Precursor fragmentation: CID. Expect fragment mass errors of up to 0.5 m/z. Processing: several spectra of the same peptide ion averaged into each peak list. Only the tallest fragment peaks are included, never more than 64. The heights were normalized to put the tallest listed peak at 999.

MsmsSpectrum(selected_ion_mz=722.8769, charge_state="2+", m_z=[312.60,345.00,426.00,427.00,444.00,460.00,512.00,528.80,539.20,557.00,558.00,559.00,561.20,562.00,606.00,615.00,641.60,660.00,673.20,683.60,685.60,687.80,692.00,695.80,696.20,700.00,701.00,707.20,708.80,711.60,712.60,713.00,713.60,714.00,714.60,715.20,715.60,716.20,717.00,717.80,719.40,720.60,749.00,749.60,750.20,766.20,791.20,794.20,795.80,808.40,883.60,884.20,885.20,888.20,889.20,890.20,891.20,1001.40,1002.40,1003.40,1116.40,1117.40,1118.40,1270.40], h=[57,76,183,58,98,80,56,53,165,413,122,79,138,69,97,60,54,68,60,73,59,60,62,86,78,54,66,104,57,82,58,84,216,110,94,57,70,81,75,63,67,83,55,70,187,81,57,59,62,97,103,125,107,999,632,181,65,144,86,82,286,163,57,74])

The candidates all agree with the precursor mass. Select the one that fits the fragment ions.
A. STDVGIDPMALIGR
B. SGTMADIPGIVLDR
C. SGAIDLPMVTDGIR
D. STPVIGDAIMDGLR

C

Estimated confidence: 99%
Peak identities: 345.00: y3+ +GIR, 460.00: y4+ +D, 561.20: y5+ +T, 660.00: y6+ +V, 791.20: y7+ +M, 888.20: y8+ +P, 1001.40: y9+ +L, 1116.40: y10+ +D, 444.00: b5+, 557.00: b6+ +L, 884.20: b9+ +PMV, 1270.40: b13+, 426.00: b5-H2O+, 539.20: b6-H2O+, 713.60: parent-H2O++, 427.00: b5-H2O+ 13C, 558.00: b6+ 13C, 889.20: y8+ 13C, 1002.40: y9+ 13C, 1117.40: y10+ 13C